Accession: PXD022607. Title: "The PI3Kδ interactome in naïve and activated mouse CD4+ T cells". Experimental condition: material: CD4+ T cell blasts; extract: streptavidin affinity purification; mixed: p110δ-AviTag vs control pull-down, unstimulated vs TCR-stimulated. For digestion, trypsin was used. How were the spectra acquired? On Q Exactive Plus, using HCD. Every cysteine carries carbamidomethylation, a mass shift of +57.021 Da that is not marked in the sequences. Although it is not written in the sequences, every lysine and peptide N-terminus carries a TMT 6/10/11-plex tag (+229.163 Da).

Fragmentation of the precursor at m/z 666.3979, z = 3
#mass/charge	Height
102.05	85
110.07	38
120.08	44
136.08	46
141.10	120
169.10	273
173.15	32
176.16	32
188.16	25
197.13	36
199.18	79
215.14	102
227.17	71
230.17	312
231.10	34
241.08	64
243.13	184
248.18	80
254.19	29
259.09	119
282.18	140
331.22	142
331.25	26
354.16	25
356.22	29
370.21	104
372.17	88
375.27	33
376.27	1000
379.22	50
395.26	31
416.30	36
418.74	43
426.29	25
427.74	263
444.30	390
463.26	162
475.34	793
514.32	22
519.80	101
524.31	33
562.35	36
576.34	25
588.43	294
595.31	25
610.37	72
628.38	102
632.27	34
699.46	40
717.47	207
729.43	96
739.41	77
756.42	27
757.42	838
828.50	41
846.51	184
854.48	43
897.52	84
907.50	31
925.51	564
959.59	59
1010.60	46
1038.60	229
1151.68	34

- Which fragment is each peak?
  102.05 -> E immonium | 141.10 -> internal PA-28 | 169.10 -> internal PA | 199.18 -> internal LL-28 | 215.14 -> internal LE-28 | 227.17 -> internal LL | 230.17 -> intact tag | 231.10 -> internal EE-28 | 241.08 -> internal EE-18 | 243.13 -> internal LE | 259.09 -> internal EE | 282.18 -> internal PAL | 331.22 -> b1 | 354.16 -> internal LEE-18 | 356.22 -> internal LLE | 372.17 -> internal LEE | 376.27 -> y1 | 395.26 -> internal PALL | 416.30 -> a2 | 426.29 -> b2-18 | 444.30 -> b2 | 475.34 -> y2 | 524.31 -> internal PALLE | 588.43 -> y3 | 595.31 -> internal PSEPAL | 610.37 -> b4-18 | 628.38 -> b4 | 699.46 -> y4-18 | 717.47 -> y4 | 729.43 -> a5 | 739.41 -> b5-18 | 757.42 -> b5 | 828.50 -> y5-18 | 846.51 -> y5 | 854.48 -> b6 | 897.52 -> a7 | 907.50 -> b7-18 | 925.51 -> b7 | 959.59 -> y6 | 1010.60 -> a8 | 1038.60 -> b8 | 1151.68 -> b9

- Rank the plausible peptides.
  TLPSEPALLEELVK
Probability correct: 0.99

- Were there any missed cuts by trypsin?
  Missed cleavages: none.